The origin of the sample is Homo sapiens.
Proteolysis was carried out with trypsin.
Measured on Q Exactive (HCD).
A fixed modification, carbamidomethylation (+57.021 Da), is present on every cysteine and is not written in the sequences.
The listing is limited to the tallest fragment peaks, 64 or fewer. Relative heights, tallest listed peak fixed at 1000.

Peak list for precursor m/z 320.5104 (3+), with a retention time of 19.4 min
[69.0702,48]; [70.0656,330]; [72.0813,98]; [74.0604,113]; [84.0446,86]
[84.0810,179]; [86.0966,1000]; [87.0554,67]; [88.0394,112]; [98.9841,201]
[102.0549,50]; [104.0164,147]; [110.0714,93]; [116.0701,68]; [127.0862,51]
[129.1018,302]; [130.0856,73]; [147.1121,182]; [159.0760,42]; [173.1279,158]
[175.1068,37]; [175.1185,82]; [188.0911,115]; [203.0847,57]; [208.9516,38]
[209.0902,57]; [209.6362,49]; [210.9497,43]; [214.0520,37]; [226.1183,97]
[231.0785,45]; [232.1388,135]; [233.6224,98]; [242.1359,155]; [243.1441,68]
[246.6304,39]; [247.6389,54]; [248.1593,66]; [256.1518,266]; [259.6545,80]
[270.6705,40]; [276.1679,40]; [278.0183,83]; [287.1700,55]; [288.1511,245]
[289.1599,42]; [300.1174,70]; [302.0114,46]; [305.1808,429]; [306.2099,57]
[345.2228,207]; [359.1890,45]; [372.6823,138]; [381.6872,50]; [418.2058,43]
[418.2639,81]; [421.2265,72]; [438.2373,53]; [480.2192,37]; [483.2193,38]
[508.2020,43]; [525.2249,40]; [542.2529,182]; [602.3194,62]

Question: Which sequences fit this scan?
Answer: NKPSDLGTK
Chance of being right: 0.99
Other possibilities: none

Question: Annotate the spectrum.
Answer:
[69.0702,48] ?; [70.0656,330] immonium P; [72.0813,98] ?; [74.0604,113] y1++; [84.0446,86] ?
[84.0810,179] immonium K-NH3; [86.0966,1000] immonium L/I; [87.0554,67] a1; [88.0394,112] immonium D; [98.9841,201] ?
[102.0549,50] ?; [104.0164,147] ?; [110.0714,93] ?; [116.0701,68] y2-NH3++; [127.0862,51] ?
[129.1018,302] y1-H2O; [130.0856,73] y1-NH3; [147.1121,182] y1; [159.0760,42] GT internal; [173.1279,158] ?
[175.1068,37] ?; [175.1185,82] ?; [188.0911,115] ?; [203.0847,57] ?; [208.9516,38] ?
[209.0902,57] ?; [209.6362,49] y4++; [210.9497,43] ?; [214.0520,37] ?; [226.1183,97] b2-NH3
[231.0785,45] ?; [232.1388,135] ?; [233.6224,98] ?; [242.1359,155] ?; [243.1441,68] b2
[246.6304,39] ?; [247.6389,54] ?; [248.1593,66] y2; [256.1518,266] ?; [259.6545,80] ?
[270.6705,40] ?; [276.1679,40] ?; [278.0183,83] ?; [287.1700,55] y3-H2O; [288.1511,245] y3-NH3
[289.1599,42] ?; [300.1174,70] PSD internal; [302.0114,46] ?; [305.1808,429] y3; [306.2099,57] ?
[345.2228,207] ?; [359.1890,45] y7++; [372.6823,138] ?; [381.6872,50] ?; [418.2058,43] ?
[418.2639,81] y4; [421.2265,72] ?; [438.2373,53] ?; [480.2192,37] ?; [483.2193,38] ?
[508.2020,43] ?; [525.2249,40] b5-NH3; [542.2529,182] b5; [602.3194,62] ?

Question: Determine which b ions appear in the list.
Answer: b2 and b5.

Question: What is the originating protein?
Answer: Stress-induced-phosphoprotein 1 (STIP1, P31948), residues 161 to 169.

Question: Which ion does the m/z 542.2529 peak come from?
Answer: Peak m/z 542.2529 -> b5: the first 5 residues (NKPSD), charge 1+.

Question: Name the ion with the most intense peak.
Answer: The signal at m/z 86.0966 is annotated immonium L/I: the immonium ion of leucine or isoleucine.